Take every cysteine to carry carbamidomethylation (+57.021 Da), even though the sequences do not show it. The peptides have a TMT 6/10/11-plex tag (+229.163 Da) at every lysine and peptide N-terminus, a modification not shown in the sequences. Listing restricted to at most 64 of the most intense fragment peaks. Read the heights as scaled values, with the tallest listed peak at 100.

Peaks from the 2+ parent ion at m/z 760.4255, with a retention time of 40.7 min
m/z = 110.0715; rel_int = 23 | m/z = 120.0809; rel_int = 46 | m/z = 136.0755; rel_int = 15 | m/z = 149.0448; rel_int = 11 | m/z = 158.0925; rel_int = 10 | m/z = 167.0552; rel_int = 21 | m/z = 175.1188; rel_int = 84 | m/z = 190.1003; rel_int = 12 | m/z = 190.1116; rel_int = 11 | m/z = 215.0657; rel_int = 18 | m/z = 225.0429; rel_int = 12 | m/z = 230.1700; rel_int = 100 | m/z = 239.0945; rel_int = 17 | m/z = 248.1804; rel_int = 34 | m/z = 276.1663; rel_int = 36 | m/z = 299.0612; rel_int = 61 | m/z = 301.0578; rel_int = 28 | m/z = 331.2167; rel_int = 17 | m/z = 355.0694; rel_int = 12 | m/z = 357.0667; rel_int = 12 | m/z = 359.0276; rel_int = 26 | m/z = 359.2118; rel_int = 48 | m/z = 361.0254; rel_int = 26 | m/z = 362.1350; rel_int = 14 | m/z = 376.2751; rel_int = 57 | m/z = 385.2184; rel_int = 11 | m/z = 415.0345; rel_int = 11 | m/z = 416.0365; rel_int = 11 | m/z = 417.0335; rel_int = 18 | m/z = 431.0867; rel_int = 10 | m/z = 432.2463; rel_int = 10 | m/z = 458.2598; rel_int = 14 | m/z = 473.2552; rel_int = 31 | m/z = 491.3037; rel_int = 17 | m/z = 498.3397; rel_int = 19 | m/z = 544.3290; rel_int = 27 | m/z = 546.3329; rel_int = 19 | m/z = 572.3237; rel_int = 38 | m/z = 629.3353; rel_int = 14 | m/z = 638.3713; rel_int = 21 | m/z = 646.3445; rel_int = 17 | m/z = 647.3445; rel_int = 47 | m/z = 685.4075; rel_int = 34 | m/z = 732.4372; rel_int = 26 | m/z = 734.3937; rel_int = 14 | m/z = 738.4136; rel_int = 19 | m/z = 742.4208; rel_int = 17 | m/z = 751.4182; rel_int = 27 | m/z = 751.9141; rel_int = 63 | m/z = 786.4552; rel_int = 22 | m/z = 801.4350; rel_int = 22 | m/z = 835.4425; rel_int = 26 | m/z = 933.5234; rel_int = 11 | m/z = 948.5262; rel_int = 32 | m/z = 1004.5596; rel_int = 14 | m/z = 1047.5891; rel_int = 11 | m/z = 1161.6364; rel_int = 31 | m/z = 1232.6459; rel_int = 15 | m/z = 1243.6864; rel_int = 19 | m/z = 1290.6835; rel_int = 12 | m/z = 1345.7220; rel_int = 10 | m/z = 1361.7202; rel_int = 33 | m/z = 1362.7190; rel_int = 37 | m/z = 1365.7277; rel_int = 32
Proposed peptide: ENVLTFANNIR
Conf.: 99%
Modified residues: only the fixed ones | Calculated mass: 1518.8357 Da | Intensity explained: 45% | Cleavages seen: 9 of 10 | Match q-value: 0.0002 | Observed mass: 1518.836 Da | Order not fixed by the main ion series: none
Fragment matches:
* 120.08 = imm. F
* 158.09 = y1-17
* 175.12 = y1
* 230.17 = tag ion
* 331.22 = a1
* 359.21 = b1
* 385.22 = y3-17
* 473.26 = b2
* 544.33 = a3
* 572.32 = b3
* 685.41 = b4
* 734.39 = y6
* 751.42 = precursor-18^2
* 751.91 = precursor-17^2
* 786.46 = b5
* 835.44 = y7
* 933.52 = b6
* 948.53 = y8
* 1004.56 = b7
* 1047.59 = y9
* 1161.64 = y10
* 1232.65 = b9
* 1345.72 = b10

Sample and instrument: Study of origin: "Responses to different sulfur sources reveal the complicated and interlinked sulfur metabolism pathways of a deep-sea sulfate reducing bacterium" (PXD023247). The specimen is from Oceanidesulfovibrio marinus. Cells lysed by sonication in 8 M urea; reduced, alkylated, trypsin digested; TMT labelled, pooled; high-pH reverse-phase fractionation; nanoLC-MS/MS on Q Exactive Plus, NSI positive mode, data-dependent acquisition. Conditions of this sample: run type: fraction series; strain: CS1; material: cells. Protease: trypsin. Instrument = Q Exactive Plus; fragmentation = HCD.